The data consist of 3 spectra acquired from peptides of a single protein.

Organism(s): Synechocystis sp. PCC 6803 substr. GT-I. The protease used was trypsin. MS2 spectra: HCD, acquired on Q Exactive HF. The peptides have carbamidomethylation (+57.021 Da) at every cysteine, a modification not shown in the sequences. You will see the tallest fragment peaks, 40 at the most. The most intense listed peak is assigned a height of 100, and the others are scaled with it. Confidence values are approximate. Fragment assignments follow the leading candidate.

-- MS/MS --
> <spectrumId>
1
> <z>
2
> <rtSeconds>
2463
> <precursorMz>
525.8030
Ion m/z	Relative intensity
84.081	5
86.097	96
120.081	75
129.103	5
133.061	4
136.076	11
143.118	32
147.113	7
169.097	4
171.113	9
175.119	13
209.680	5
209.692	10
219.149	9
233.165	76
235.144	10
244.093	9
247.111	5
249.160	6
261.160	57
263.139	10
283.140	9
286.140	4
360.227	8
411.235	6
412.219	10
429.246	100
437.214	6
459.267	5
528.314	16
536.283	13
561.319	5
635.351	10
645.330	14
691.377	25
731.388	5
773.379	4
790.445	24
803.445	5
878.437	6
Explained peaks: 147.113 y(1) +K, 429.246 y(4) +PAN, 528.314 y(5) +V, 691.377 y(6) +Y, 261.160 b(2) +LF, 360.227 b(3) +V, 790.445 b(7), 129.103 y(1)-H2O, 411.235 y(4)-H2O, 412.219 y(4)-NH3, 233.165 a(2), 169.097 int(PA), 235.144 int(VY-CO), 263.139 int(VY), 283.140 int(PAN), 84.081 Imm-K-NH3, 86.097 Imm-L/I, 120.081 Imm-F, 136.076 Imm-Y
Peptide: LFVYVPANK
Confidence: 99%

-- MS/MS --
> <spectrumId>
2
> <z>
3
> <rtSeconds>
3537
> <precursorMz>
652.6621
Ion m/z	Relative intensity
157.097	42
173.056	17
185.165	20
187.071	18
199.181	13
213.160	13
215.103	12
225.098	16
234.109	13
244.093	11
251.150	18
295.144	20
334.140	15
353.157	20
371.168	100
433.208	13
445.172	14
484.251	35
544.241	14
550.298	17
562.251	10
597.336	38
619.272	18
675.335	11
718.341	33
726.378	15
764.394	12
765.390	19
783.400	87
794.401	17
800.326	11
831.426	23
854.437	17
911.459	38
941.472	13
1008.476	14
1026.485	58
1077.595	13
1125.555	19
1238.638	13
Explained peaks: 234.109 y(2) +SQ, 371.168 y(3) +H, 484.251 y(4) +I, 597.336 y(5) +L, 726.378 y(6) +E, 783.400 y(7) +G, 854.437 y(8) +A, 911.459 y(9) +G, 1026.485 y(10) +D, 1125.555 y(11) +V, 1238.638 y(12) +L, 157.097 b(2) +GV, 619.272 b(6), 718.341 b(7) +V, 831.426 b(8) +L, 353.157 y(3)-H2O, 765.390 y(7)-H2O, 1008.476 y(10)-H2O, 941.472 y(18)-NH3++, 173.056 int(DG), 185.165 int(VL-CO), 187.071 int(EG), 213.160 int(VL), 215.103 int(VD), 225.098 int(HS), 244.093 int(DGA), 251.150 int(IH), 334.140 int(GEF), 433.208 int(GEFV)
Peptide: GVEGEFVLVDGAGELIHSQ
Confidence: 99%

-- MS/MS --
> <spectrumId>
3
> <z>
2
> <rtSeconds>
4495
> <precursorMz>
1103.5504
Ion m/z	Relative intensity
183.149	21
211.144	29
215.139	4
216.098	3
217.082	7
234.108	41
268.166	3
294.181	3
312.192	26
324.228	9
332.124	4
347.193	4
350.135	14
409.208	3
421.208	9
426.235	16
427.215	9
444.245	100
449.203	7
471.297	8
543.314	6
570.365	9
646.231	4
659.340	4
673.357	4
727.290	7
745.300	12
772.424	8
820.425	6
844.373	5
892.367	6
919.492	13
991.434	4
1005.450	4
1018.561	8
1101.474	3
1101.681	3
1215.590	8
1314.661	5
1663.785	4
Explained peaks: 234.108 y(2) +TN, 347.193 y(3) +L, 444.245 y(4) +P, 543.314 y(5) +V, 350.135 b(3) +FSD, 449.203 b(4) +V, 659.340 b(6) +PI, 772.424 b(7) +L, 919.492 b(8) +F, 1018.561 b(9) +V, 1663.785 b(16), 216.098 y(2)-H2O, 217.082 y(2)-NH3, 426.235 y(4)-H2O, 427.215 y(4)-NH3, 332.124 b(3)-H2O, 421.208 a(4), 183.149 int(PI-CO), 211.144 int(PI), 215.139 int(LT), 294.181 int(PLT-H2O), 312.192 int(PLT), 324.228 int(PIL), 471.297 int(PILF), 570.365 int(PILFV)
Peptide: FSDVPILFVGTDEAGDVPLTN
Confidence: 99%

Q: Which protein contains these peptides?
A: Sll1891 protein (sll1891, P74109).

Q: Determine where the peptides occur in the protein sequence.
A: LFVYVPANK (94-102), GVEGEFVLVDGAGELIHSQ (103-121), FSDVPILFVGTDEAGDVPLTN (232-252).

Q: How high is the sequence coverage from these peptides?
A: Sequence coverage: 49/252 residues, 19%.